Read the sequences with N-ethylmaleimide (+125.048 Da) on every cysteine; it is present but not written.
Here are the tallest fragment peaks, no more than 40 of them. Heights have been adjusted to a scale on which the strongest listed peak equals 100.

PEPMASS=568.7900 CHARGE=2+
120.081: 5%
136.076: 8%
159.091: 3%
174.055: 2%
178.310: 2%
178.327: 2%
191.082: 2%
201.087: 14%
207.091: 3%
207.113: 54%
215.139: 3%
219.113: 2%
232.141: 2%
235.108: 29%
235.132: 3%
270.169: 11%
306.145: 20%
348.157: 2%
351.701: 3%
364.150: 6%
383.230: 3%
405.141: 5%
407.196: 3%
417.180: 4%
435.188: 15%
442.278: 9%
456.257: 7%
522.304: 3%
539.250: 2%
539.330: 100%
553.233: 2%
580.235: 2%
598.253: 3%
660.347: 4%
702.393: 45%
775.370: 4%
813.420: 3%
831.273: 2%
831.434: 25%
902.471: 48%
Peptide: SFAEYPPLGR
How sure: high
Mods: none | Formula: C53H77N13O15 | Error: -0.7 ppm | Bonds covered: 6 of 9 | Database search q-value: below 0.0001 | Specificity: one end was not made by the enzyme | Stretches of unproven order: S1-F2, P7-L8, G9-R10
Ions assigned: y5 at 539.330; a2 at 207.113; y8 at 902.471; y6 at 702.393; b2 at 235.108; y7 at 831.434; b3 at 306.145; b4 at 435.188; internal-AE at 201.087; y5++ at 270.169; y4 at 442.278; imm(Y) at 136.076; internal-AEY at 364.150; imm(F) at 120.081; b4-H2O at 417.180; a4 at 407.196; y6++ at 351.701; y5-NH3 at 522.304; b5 at 598.253; y7-H2O at 813.420; b5-H2O at 580.235; internal-FA at 219.113; internal-FAE at 348.157; y2 at 232.141

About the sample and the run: Species listed for the study: Yarrowia lipolytica and Rhodotorula toruloides. The sample: strain: IFO0880; material: cells; method: label-free data-dependent acquisition, Orbitrap Fusion Lumos. The peptides come from proteins digested with trypsin. Frag. method: HCD.